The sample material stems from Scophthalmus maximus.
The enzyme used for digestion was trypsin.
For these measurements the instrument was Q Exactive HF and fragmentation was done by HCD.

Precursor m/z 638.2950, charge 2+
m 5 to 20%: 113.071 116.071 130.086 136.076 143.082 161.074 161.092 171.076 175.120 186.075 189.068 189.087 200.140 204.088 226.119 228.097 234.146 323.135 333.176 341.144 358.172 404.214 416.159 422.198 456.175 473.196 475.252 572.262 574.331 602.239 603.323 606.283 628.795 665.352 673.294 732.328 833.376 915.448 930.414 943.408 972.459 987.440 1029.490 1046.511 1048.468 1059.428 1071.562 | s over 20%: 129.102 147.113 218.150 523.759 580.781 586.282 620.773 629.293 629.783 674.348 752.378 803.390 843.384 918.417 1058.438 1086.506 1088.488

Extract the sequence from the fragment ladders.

The precursor, m/z 638.2950 with charge state 2+, has neutral mass 1274.575 Da.

y series from the C-terminal end, starting value H2O + H+ (19.018):
y1 147.113: +128.095 = K
y2 218.150: +71.037 = A
y3 333.176: +115.026 = D
y4 404.214: +71.038 = A
y5 475.252: +71.038 = A
y7 674.348: +199.096 = a gap, perhaps A + Q
y8 803.390: +129.042 = E
y9 918.417: +115.027 = D
y10 1046.511: +128.094 = K
How far from the last y ion to MH+? 229.07 = a gap, perhaps D + N

Beginning at a proton (1.007), read the b ions from the N-terminus:
b ion 358.172: +357.165 = a gap, not read here
b ion 473.196: +115.024 = D
b ion 602.239: +129.043 = E
b ion 943.408: +341.169 = a gap, not read here
b ion 1058.438: +115.030 = D
(MH+ - H2O) less the final b ion: 199.13 = a gap, perhaps A + K

Partial sequence: {229.07}KDE{199.096}AADAK.

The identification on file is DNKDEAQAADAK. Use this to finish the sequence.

Gap 229.07 -> DN (229.070)
Gap 199.096 -> AQ (199.096)
Total: 1274.574 Da calculated, 1274.575 Da from the precursor.

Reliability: high
Ions assigned: 129.102 y1-H2O; 130.086 y1-NH3; 143.082 internal-AA; 147.113 y1; 200.140 y2-H2O; 218.150 y2; 333.176 y3; 341.144 b3-NH3; 358.172 b3; 404.214 y4; 456.175 b4-NH3; 473.196 b4; 475.252 y5; 523.759 y10++; 572.262 y11-NH3++; 580.781 y11++; 586.282 y6-NH3; 602.239 b5; 629.293 precursor-H2O++; 629.783 precursor-NH3++; 674.348 y7; 803.390 y8; 918.417 y9; 943.408 b9; 1029.490 y10-NH3; 1046.511 y10; 1058.438 b10